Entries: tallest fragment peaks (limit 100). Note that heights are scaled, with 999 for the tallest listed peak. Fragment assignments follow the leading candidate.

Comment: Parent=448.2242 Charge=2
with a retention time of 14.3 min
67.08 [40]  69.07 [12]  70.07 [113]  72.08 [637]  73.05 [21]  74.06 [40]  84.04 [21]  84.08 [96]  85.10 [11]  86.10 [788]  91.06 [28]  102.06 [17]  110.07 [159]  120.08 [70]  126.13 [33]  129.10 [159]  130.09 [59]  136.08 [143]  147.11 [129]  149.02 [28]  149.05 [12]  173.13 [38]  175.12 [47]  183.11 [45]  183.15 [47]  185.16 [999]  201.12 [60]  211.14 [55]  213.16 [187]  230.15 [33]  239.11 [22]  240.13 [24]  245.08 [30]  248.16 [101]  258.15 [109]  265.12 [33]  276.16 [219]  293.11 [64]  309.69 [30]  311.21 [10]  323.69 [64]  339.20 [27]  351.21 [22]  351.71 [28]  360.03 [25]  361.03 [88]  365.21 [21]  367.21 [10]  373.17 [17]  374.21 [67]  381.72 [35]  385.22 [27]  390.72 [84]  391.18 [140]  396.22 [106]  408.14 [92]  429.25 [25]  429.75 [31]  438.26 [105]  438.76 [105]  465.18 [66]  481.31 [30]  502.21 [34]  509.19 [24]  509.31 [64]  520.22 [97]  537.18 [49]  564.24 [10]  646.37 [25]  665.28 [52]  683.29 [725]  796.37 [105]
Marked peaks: y1 at 147.11, y2 at 276.16, y3 at 391.18, y4 at 520.22, y5 at 683.29, y6 at 796.37, b2 at 213.16, y1-H2O at 129.10, y1-NH3 at 130.09, y2-H2O at 258.15, y3-H2O at 373.17, y4-H2O at 502.21, y5-H2O at 665.28, a2 at 185.16, ED internal at 245.08, YE-CO internal at 265.12, YE internal at 293.11, YED internal at 408.14, YEDE internal at 537.18, imm. V at 72.08, imm. E-H2O at 84.04, imm. K-NH3 at 84.08, imm. L/I at 86.10, imm. E at 102.06, imm. Y at 136.08
Candidate: VIYEDEK
ID confidence: high
Modified residues: none | Molecular formula: C40H62N8O15 | Theoretical neutral mass: 894.4335 Da | Precursor mass error: +0.4 ppm | Explained intensity: 70% | Backbone bonds with an ion: 6 of 6 | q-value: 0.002 | Precursor neutral mass: 894.434 Da | Residues whose order the peaks leave open: none

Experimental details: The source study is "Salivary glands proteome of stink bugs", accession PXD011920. Sample conditions: material: salivary glands (mature females); extract: soluble protein, trypsin digest. Protein digestion was performed with trypsin. Instrument | Q Exactive Plus.